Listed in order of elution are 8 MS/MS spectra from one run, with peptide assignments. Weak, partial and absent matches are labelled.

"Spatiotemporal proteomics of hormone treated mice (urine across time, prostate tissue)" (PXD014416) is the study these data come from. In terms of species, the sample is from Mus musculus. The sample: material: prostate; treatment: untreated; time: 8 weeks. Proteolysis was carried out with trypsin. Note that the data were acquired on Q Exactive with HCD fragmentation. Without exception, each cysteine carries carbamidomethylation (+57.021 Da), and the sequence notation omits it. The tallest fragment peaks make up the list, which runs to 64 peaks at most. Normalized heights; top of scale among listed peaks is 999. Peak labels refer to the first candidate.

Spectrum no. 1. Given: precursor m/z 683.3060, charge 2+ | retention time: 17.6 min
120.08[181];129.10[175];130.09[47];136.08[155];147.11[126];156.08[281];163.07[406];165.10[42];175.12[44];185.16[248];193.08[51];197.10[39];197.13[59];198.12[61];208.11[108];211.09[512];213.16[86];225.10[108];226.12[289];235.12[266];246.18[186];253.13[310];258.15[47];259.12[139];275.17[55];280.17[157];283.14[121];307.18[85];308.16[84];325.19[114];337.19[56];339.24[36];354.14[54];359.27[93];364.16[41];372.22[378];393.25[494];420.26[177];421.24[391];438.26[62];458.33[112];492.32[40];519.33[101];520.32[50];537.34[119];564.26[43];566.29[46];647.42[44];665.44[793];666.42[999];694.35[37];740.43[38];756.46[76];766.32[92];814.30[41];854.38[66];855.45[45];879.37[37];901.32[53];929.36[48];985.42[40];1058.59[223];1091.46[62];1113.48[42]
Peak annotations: 156.08 (y1); 253.13 (y2); 929.36 (y7); 213.16 (b2); 566.29 (b5); 694.35 (b6); 854.38 (b7); 985.42 (b8); 1113.48 (b9); 235.12 (y2-H2O); 364.16 (y3-NH3); 185.16 (a2)
Proposed peptides: {"LVSHEQCMQPH": "90%"}
Theoretical neutral mass: 1364.5965 Da
Backbone bonds with an ion: 8 of 10

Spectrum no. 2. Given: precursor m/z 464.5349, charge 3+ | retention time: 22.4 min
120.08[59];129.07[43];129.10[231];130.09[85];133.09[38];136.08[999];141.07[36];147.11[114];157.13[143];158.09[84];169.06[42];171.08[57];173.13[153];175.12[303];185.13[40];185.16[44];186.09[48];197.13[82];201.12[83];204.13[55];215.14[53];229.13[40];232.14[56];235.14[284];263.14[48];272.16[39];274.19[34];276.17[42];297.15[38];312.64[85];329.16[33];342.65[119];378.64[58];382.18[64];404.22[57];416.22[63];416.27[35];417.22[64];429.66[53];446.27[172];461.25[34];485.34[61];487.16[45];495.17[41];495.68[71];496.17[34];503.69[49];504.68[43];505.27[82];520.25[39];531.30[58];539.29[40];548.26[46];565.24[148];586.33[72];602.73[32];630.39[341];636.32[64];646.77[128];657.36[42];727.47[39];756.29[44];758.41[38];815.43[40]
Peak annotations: 175.12 (y1); 276.17 (y2); 404.22 (y3); 505.27 (y4); 636.32 (y5); 565.24 (y11^2); 646.77 (y12^2); 263.14 (b2); 756.29 (b8); 158.09 (y1-NH3); 235.14 (a2); 136.08 (immonium Y)
Proposed peptides: {"VYGQGGGDMTQTR with a sodium ion in place of a proton (+21.982 Da) (unlocalised)": "90%"}

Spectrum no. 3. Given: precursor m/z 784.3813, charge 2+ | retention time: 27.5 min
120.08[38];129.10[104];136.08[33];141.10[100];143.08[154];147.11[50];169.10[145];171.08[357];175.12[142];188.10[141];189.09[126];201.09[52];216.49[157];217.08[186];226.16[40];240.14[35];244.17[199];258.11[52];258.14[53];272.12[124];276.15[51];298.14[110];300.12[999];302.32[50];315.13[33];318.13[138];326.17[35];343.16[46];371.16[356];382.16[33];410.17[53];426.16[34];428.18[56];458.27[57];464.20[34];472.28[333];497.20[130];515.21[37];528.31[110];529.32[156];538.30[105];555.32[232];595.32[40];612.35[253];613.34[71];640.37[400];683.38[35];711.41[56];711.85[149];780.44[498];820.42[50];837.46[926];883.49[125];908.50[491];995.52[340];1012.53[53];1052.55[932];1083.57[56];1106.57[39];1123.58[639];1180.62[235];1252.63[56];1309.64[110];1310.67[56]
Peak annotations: 175.12 (y1); 458.27 (y4); 529.32 (y5); 1252.63 (y10); 1309.64 (y11); 201.09 (b2); 258.11 (b3); 315.13 (b4); 136.08 (immonium Y)
Proposed peptides: {"EAGGRYLCMASVPR with an M+1 precursor": "35%"}

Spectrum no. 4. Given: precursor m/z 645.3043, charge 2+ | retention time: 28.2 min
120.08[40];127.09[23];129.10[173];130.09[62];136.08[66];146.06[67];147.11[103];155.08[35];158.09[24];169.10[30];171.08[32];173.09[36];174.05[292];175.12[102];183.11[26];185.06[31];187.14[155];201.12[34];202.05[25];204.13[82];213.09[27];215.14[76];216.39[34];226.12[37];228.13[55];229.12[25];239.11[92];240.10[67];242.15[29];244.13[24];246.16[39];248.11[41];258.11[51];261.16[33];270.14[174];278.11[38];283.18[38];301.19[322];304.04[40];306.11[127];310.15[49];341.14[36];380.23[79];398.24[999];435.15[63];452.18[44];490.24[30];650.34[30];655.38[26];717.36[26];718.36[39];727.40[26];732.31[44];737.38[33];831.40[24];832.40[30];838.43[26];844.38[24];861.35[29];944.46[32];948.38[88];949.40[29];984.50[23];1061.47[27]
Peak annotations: 147.11 (y1); 204.13 (y2); 301.19 (y3); 398.24 (y4); 727.40 (y7); 984.50 (y9); 306.11 (b2); 435.15 (b3); 129.10 (y1-H2O); 130.09 (y1-NH3); 283.18 (y3-H2O); 380.23 (y4-H2O); 838.43 (y8-NH3); 278.11 (a2); 127.09 (internal PG-CO); 155.08 (internal PG); 183.11 (internal TV-H2O); 201.12 (internal TV); 240.10 (internal EQ-H2O); 258.11 (internal EQ)
Proposed peptides: {"SW(diox)EQETVPPGK": "90%"}
Theoretical neutral mass: 1288.5935 Da
Backbone bonds with an ion: 7 of 10

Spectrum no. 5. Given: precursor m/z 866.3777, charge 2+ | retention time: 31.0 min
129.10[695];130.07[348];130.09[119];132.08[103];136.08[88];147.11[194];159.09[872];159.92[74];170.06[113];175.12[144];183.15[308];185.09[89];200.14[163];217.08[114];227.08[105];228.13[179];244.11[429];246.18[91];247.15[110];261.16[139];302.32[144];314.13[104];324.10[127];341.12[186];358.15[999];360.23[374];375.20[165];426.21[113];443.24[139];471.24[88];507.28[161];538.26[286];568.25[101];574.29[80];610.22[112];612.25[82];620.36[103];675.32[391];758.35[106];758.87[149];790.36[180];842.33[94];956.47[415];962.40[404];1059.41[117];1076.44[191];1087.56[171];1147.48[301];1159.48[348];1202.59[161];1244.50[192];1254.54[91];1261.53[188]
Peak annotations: 147.11 (y1); 261.16 (y2); 375.20 (y3); 538.26 (y4); 675.32 (y5); 790.36 (y6); 962.40 (y8); 1076.44 (y9); 1147.48 (y10); 1261.53 (y11); 244.11 (b2); 358.15 (b3); 471.24 (b4); 129.10 (y1-H2O); 130.09 (y1-NH3); 1059.41 (y9-NH3); 1244.50 (y11-NH3); 341.12 (b3-NH3); 568.25 (b5-NH3); 443.24 (a4); 200.14 (internal NI-CO); 228.13 (internal NI); 136.08 (immonium Y); 159.09 (immonium W)
Proposed peptides: {"WGNINANGN(deam)DHYNNK": "95%"}
Theoretical neutral mass: 1730.7397 Da
Backbone bonds with an ion: 12 of 14

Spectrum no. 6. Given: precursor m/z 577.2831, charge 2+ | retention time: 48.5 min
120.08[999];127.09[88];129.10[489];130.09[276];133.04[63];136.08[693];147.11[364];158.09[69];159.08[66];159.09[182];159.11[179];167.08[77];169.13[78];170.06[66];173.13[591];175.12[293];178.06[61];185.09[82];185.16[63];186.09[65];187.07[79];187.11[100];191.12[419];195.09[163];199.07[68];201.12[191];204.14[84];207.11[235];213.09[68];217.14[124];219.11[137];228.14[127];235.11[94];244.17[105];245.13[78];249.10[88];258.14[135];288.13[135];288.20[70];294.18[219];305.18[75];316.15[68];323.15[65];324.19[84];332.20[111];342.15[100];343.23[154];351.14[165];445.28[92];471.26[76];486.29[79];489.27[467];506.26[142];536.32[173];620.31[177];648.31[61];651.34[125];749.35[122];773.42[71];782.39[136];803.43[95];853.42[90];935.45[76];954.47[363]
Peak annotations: 147.11 (y1); 204.14 (y2); 305.18 (y3); 489.27 (y5); 620.31 (y6); 749.35 (y7); 935.45 (y9); 219.11 (b2); 129.10 (y1-H2O); 130.09 (y1-NH3); 187.11 (y2-NH3); 471.26 (y5-H2O); 288.13 (b3-H2O); 191.12 (a2); 120.08 (immonium F)
Proposed peptides: {"AFSVEMPSTGK": "99%"}
Theoretical neutral mass: 1152.5485 Da
Backbone bonds with an ion: 7 of 10

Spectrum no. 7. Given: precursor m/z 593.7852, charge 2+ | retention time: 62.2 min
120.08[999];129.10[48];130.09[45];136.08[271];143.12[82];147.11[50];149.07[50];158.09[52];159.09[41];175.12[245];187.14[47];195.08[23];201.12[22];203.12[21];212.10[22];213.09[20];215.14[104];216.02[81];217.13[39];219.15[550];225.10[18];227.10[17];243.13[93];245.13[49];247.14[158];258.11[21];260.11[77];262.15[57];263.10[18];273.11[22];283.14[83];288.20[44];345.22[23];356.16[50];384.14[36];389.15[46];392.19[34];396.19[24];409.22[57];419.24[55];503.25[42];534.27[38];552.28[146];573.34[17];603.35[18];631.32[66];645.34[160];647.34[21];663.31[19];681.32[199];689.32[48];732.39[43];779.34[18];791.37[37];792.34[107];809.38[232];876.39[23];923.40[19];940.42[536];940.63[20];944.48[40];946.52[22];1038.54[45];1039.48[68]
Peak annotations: 175.12 (y1); 262.15 (y2); 409.22 (y3); 552.28 (y4); 681.32 (y5); 809.38 (y6); 940.42 (y7); 1039.48 (y8); 247.14 (b2); 158.09 (y1-NH3); 245.13 (y2-NH3); 392.19 (y3-NH3); 534.27 (y4-H2O); 663.31 (y5-H2O); 791.37 (y6-H2O); 792.34 (y6-NH3); 396.19 (y6-H2O^2); 923.40 (y7-NH3); 219.15 (a2); 258.11 (internal QE); 260.11 (internal MQ); 273.11 (internal EE(me)); 389.15 (internal MQE); 120.08 (immonium F)
Proposed peptides: {"FVMQEE(me)FSR": "90%"}
Theoretical neutral mass: 1185.5488 Da
Backbone bonds with an ion: 8 of 8

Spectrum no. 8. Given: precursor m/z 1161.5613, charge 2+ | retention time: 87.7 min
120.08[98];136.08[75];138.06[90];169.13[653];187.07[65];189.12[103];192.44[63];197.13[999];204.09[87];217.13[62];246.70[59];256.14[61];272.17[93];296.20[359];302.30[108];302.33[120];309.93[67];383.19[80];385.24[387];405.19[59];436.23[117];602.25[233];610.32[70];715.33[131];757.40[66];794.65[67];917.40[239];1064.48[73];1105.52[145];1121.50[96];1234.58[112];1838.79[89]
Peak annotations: 189.12 (y2); 385.24 (y4); 602.25 (b5); 715.33 (b6); 917.40 (b8); 1064.48 (b9); 1121.50 (b10); 1234.58 (b11); 1838.79 (b17); 296.20 (internal VPV); 383.19 (internal GEVP); 120.08 (immonium F)
Proposed peptides: {"TFSHELSDFGLESTTGEVPVVA": "90%"}
Theoretical neutral mass: 2321.1063 Da
Backbone bonds with an ion: 9 of 21